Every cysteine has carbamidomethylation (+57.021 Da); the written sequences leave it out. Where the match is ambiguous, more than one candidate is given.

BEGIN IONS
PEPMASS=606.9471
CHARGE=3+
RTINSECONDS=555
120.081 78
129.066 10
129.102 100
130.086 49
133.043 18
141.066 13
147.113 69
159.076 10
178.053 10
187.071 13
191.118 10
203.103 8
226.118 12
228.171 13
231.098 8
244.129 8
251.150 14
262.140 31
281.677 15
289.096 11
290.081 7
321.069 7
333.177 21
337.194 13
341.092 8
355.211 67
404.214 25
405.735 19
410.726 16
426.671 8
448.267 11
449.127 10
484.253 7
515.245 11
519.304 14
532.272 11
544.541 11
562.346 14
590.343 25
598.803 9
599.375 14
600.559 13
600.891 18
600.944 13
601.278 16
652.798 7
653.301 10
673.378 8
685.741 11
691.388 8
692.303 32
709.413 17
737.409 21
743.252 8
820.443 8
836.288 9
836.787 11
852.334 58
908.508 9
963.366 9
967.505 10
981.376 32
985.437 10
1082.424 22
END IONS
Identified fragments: y1 +K (147.113), y2 +D (262.140), y3 +A (333.177), y4 +A (404.214), y5 +Q (532.272), y6 +C (692.303), y7 +C (852.334), y7++ (426.671), y8 +E (981.376), y9 +T (1082.424), b3 +RYK (448.267), b4 +A (519.304), b5 +A (590.343), b6 +F (737.409), b8 +TE (967.505), b8++ (484.253), y1-H2O (129.102), y1-NH3 (130.086), y2-H2O (244.129), y5-NH3 (515.245), y8-H2O (963.366), b4-H2O++ (251.150), b7-H2O (820.443), b7-H2O++ (410.726), a5 (562.346), a6 (709.413), parent-H2O+++ (600.944), internal AD-CO (159.076), internal AD (187.071), internal TE-CO (203.103), internal TE (231.098), internal CQ (289.096), internal EC (290.081), internal CC (321.069), internal CCQ (449.127), imm(F) (120.081), imm(C(cam)) (133.043), parent-H2O+++ M+1 (601.278)
ID: RYKAAFTECCQAADK (confidence 99%)
PTMs: only the fixed ones | Molecular formula: C76H119N23O25S2 | Monoisotopic mass: 1817.8189 Da | Precursor error: +0.3 ppm | Matched intensity: 71% | Bond coverage: 12 of 14 | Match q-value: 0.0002 | Observed mass: 1817.819 Da | Order taken from the database: R1-K3

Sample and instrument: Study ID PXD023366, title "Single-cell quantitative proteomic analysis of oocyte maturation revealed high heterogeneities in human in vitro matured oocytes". The sample material stems from Homo sapiens. Recorded for this sample: material: oocyte (single cell); time: metaphase II; treatment: in vitro maturation. Digest: trypsin. Mass spectrometer Q Exactive HF, fragmentation HCD.